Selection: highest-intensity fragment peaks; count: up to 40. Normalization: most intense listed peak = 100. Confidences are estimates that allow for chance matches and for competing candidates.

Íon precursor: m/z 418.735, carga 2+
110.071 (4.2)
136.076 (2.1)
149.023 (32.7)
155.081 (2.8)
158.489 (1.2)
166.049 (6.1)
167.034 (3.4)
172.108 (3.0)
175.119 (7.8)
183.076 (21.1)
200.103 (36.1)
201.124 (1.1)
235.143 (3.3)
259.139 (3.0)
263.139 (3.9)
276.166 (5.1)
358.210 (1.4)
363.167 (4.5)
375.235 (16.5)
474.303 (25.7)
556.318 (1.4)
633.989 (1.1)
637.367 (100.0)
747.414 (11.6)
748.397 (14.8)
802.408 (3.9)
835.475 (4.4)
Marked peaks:
- y1 +R, 175.12
- y2 +T, 276.17
- y3 +V, 375.24
- y4 +V, 474.30
- y5 +Y, 637.37
- b2 +AQ, 200.10
- b3 +Y, 363.17
- y2-NH3, 259.14
- y3-NH3, 358.21
- y6-H2O, 747.41
- y6-NH3, 748.40
- b2-NH3, 183.08
- a2, 172.11
- internal VT, 201.12
- internal YV-CO, 235.14
- internal YV, 263.14
- Imm-Y, 136.08
Call: AQYVVTR
Match probability: 0.99
PTMs: none
Calculated monoisotopic mass: 835.4552 Da
Protein: RNA polymerase sigma factor RpoD (rpoD, P00579)
Location: 226-232
Taxon: Escherichia coli
Order not fixed by the main ion series: A1-Q2

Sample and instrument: Source species: Escherichia coli. Recorded for this sample: strain: chi1488 (minicell-producing); material: minicells (cell poles); extract: anti-GFP pull-down of MS2-GFP-bound RNA, on-bead tryptic digest. The proteins had been digested by trypsin. The mass spectrometer used for acquisition was Q Exactive Plus. Peaks come from MaxQuant's processed lists, in which most multiply charged fragments are given as 1+.